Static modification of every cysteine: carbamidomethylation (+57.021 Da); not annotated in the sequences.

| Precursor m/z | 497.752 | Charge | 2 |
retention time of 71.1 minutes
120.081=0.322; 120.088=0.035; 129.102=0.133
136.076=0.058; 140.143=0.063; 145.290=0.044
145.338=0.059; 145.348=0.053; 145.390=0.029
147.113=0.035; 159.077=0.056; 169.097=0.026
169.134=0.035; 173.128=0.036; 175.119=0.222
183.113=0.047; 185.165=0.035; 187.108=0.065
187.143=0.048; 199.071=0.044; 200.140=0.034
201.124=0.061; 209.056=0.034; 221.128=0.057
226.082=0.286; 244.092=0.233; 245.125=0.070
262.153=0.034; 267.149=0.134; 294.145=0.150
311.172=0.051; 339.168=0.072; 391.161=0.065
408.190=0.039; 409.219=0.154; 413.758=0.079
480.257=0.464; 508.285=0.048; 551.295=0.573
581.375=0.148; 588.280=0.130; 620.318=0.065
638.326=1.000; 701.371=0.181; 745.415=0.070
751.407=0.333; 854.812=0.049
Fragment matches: 120.081 is imm. F, 159.077 is internal SA, 173.128 is internal LS-CO, 175.119 is y1, 183.113 is internal LS-H2O, 201.124 is internal LS, 226.082 is b2-H2O, 244.092 is b2, 245.125 is y2-NH3, 262.153 is y2, 267.149 is y5-H2O 2+, 339.168 is b3-H2O, 409.219 is y3, 480.257 is y4, 551.295 is y5, 620.318 is y6-H2O, 638.326 is y6, 751.407 is y7
Rank 1: ENLSAAFSR
Conf.: 99%
Modified residues: none; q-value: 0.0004; Measured neutral mass: 993.489 Da; Stretches of unproven order: E1-N2

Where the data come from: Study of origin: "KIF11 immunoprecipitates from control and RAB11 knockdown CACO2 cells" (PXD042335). Sample origin: Homo sapiens. Anti-KIF11 immunoprecipitation with protein G agarose; SDS-PAGE, Sypro Ruby/Coomassie staining, gel slices pooled into high and low molecular weight samples; in-gel trypsin digestion, C18 desalting; LC-MS/MS on Q Exactive HF. Sample details: strain: Caco2; material: cell lysate immunoprecipitate; genotype: control; treatment: anti-KIF11 immunoprecipitation. Peptides were produced with trypsin as the protease. Setup: Q Exactive HF, HCD.